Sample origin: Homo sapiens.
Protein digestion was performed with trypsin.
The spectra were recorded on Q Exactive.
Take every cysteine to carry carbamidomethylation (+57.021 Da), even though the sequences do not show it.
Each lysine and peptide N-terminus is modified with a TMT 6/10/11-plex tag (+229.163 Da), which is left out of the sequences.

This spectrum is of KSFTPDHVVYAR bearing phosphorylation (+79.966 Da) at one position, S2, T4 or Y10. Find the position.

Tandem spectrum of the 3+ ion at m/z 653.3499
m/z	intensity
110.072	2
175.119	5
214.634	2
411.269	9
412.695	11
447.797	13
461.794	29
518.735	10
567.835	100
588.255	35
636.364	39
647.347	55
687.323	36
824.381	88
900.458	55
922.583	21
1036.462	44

Y10 carries the modification: KSFTPDHVVY[+79.9663]AR. Checked against b6++ at 567.835, y6 at 824.381 and y8 at 1036.462: Y10 fits, no fit for T4. What is seen for b6++ at 567.835, y6 at 824.381 and y8 at 1036.462 fits Y10 and does not fit S2.

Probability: 99%
Annotated peaks:
110.072 → imm. H
175.119 → y1
411.269 → b3++
412.695 → y6++
461.794 → b4++
518.735 → y8++
567.835 → b6++
588.255 → y4
636.364 → b7++
647.347 → parent-H2O+++
687.323 → y5
824.381 → y6
922.583 → b4
1036.462 → y8